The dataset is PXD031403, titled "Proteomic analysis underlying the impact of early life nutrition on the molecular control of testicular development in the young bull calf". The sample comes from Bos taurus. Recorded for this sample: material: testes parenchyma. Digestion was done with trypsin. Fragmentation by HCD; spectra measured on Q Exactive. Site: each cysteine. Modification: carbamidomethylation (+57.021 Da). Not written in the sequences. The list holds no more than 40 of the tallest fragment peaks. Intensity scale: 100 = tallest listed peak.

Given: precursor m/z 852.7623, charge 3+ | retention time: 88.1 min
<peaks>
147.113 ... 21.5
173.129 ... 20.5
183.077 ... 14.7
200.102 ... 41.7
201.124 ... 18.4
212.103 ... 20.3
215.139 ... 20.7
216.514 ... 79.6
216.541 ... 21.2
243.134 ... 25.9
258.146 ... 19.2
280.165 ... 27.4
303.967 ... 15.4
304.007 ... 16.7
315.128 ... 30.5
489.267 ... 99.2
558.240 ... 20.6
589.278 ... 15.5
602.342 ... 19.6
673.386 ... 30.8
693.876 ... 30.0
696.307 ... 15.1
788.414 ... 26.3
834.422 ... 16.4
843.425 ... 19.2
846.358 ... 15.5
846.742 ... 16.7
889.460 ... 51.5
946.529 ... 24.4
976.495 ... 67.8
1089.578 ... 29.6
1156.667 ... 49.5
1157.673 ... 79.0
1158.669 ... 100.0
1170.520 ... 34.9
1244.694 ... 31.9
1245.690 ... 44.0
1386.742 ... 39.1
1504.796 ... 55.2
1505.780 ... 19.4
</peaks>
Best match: LEDAESSNPNLPSLLSTDALPSASK
Estimated confidence: firm
Modified residues: none | Formula: C108H178N28O43 | Theoretical neutral mass: 2555.2603 Da | Precursor error: +1.9 ppm | Bonds covered: 10 of 24 | From protein: Histone chaperone ASF1A (ASF1A, Q2KIG1) | Species: Bos taurus | Observed mass: 2555.265 Da
Ions assigned:
y1 147.11
y5 489.27
y7 673.39
y8 788.41
y9 889.46
y10 976.50
y11 1089.58
y14 1386.74
y14++ 693.88
b2 243.13
b5 558.24
b11 1170.52
a2 215.14
int. SL-CO 173.13
int. SL 201.12
int. NP 212.10